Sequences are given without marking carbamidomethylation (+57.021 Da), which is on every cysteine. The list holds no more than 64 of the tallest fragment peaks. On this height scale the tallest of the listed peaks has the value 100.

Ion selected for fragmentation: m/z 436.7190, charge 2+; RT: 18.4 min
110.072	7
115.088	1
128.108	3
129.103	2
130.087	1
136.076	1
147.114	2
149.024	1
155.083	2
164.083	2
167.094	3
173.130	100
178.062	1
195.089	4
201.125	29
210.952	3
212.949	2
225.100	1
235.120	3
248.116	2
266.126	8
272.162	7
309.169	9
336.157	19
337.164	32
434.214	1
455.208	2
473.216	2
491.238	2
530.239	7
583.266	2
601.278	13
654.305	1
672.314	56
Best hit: SLAAGHPGY
Conf.: high, 99%
PTMs: none | Precursor error: +5.3 ppm | Source protein: Folliculin (FLCN, Q8NFG4) | Residues whose order the peaks leave open: S1-L2, P7-Y9
Labelled peaks:
110.072  Imm-H
136.076  Imm-Y
155.083  internal PG
167.094  internal GH-CO
173.130  a2+
195.089  internal GH
201.125  b2+
235.120  internal HP
266.126  internal AGH
272.162  b3+
336.157  y3+
337.164  internal AAGH
455.208  y4-H2O+
473.216  y4+
530.239  y5+
601.278  y6+
672.314  y7+

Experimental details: The biological material was derived from Homo sapiens. Fragmentation | HCD.